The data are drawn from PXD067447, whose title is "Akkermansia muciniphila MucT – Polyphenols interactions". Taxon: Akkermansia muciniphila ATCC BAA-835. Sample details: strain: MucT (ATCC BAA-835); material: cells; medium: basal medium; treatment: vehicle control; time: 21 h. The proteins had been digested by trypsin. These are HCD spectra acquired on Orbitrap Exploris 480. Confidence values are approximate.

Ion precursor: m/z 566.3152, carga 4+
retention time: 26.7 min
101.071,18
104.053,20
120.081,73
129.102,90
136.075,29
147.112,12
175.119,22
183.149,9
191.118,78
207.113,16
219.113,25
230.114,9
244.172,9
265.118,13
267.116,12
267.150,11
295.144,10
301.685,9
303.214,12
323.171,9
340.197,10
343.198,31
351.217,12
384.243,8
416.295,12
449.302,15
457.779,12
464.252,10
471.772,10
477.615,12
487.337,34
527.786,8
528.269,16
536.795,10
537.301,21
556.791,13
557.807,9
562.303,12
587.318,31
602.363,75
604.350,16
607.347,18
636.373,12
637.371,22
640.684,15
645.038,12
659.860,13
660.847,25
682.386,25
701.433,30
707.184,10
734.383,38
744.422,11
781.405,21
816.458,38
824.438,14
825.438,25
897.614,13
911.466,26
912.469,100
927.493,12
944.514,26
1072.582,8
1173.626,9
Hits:
* KVDPNKIFFTQQDVDALKR	90%
Molecular formula: C102H164N28O30 | Matched intensity: 49% | Bonds covered: 14 of 18 | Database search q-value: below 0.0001
Assigned peaks:
101.071	imm(Q)
120.081	imm(F)
175.119	y1
230.114	int TQ
244.172	y4++
267.150	int FF-CO
295.144	int FF
301.685	y5++
303.214	y2
340.197	int PNK
343.198	b3
351.217	y6++
416.295	y3
464.252	y8-NH3++
471.772	b8++
487.337	y4
527.786	y9-H2O++
536.795	y9++
587.318	y10++
602.363	y5
640.684	y16+++
659.860	b11++
660.847	y11++
682.386	b6
701.433	y6
734.383	y12++
781.405	b13++
816.458	y7
927.493	y8-NH3
944.514	y8
1072.582	y9
1173.626	y10
Likely also present: AFSGMVGYAVK, charge 2, m/z 565.29; its peaks: y1 147.112, b2 219.113, y5 537.301, y6 636.373, y8 824.438, y9 911.466